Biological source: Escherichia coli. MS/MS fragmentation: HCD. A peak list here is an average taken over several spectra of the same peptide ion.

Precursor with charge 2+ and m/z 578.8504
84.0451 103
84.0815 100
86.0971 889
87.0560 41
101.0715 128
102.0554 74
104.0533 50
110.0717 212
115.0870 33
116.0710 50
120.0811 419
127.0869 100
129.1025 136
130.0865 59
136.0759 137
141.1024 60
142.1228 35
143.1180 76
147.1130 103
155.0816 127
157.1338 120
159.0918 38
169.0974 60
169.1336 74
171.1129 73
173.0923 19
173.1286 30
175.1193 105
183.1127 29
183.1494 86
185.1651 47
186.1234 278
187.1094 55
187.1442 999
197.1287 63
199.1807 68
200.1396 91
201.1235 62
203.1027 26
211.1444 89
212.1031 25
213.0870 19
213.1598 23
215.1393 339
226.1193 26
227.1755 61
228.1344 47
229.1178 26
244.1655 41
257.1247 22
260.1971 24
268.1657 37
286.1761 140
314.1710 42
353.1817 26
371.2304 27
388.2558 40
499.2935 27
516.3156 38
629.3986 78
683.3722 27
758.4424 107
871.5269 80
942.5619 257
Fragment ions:
147.1130: y1
260.1971: y2
388.2558: y3
516.3156: y4
629.3986: y5
758.4424: y6
871.5269: y7
942.5619: y8
215.1393: b2
286.1761: b3
129.1025: y1-H2O
130.0865: y1-NH3
371.2304: y3-NH3
499.2935: y4-NH3
197.1287: b2-H2O
268.1657: b3-H2O
187.1442: a2
257.1247: int. QQ
314.1710: int. ALE
84.0451: Imm-E-H2O
84.0815: Imm-K-NH3
86.0971: Imm-L/I
101.0715: Imm-Q
102.0554: Imm-E
First choice: TIALEIQQLK [more likely than not, 80%] or TIALELQQLK [less likely, 15%]